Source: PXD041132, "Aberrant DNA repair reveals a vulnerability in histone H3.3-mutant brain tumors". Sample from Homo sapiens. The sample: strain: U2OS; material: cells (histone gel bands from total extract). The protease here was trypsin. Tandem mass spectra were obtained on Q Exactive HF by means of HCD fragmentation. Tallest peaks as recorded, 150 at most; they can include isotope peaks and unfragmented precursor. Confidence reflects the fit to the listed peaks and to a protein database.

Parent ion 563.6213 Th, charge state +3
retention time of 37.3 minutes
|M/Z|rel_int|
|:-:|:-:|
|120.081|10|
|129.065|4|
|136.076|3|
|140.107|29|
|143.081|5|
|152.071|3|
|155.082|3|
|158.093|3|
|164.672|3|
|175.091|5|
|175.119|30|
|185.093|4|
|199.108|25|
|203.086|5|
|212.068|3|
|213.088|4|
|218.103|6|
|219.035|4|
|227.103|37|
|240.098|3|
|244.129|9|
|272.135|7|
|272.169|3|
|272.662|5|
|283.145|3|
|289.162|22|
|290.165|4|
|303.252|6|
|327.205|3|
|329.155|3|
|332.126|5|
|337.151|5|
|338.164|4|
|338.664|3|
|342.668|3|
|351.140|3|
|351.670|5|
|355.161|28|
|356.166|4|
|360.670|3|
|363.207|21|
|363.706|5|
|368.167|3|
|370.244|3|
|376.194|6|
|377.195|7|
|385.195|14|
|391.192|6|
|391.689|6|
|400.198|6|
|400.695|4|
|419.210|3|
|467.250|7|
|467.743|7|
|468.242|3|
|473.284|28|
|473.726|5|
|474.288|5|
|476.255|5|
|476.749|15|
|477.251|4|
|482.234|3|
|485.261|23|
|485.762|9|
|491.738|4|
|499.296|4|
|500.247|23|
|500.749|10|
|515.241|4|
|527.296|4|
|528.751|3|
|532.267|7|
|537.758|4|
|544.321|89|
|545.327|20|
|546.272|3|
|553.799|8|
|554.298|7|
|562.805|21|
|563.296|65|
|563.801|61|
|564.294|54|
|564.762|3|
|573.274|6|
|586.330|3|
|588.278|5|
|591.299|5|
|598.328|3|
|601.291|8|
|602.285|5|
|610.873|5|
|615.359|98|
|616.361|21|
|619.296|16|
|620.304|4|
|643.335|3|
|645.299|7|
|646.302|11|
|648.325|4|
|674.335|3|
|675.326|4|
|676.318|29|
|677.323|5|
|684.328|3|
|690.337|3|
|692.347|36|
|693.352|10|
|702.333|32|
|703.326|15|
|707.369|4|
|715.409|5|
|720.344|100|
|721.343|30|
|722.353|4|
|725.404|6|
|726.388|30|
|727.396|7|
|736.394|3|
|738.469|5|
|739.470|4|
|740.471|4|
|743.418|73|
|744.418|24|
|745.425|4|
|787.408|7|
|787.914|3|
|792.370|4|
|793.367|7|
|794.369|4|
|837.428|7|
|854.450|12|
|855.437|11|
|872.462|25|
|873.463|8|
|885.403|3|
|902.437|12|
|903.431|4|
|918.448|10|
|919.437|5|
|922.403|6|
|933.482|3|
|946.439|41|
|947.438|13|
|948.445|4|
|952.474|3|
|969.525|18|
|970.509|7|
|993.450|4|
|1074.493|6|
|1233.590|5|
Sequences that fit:
- NNRFSTPEQAAK[+56.0262]NR	good, 90%
Modifications: propionylation on K12 | Elemental formula: C70H113N25O24 | Explained intensity: 60% | Bond coverage: 11 of 13 | Neutral mass: 1687.842 Da | Stretches of unproven order: N1-R3
Fragment annotation: 120.081 immonium F, 143.081 int. AA, 158.093 y1-NH3, 175.119 y1, 199.108 int. TP, 212.068 b2-NH3, 227.103 int. PE, 272.135 y2-NH3, 272.662 y4++, 289.162 y2, 290.165 y2 isotope, 327.205 int. AAK[+56.0262], 337.151 int. PEQ-H2O, 351.670 b6-H2O++, 355.161 int. PEQ, 356.166 int. PEQ isotope, 368.167 b3-NH3, 385.195 b3, 400.198 b7-H2O++, 473.284 y3, 473.726 b8++, 474.288 y3 isotope, 476.255 y8-H2O++, 476.749 y8-NH3++, 477.251 y8-NH3++ isotope, 485.261 y8++, 485.762 y8++ isotope, 515.241 b4-NH3, 527.296 y4-NH3, 528.751 b9-H2O++, 532.267 b4, 537.758 b9++, 544.321 y4, 545.327 y4 isotope, 573.274 b10++, 591.299 a5, 598.328 y5-NH3, 601.291 b5-H2O, 615.359 y5, 616.361 y5 isotope, 619.296 b5, 620.304 b5 isotope, 692.347 a6, 693.352 a6 isotope, 702.333 b6-H2O, 720.344 b6, 721.343 b6 isotope, 726.388 y6-NH3, 727.396 y6-NH3 isotope, 743.418 y6, 744.418 y6 isotope, 745.425 y6 2nd isotope, 854.450 y7-H2O, 855.437 y7-NH3, 872.462 y7, 873.463 y7 isotope, 918.448 a8, 946.439 b8, 947.438 b8 isotope, 948.445 b8 2nd isotope, 1074.493 b9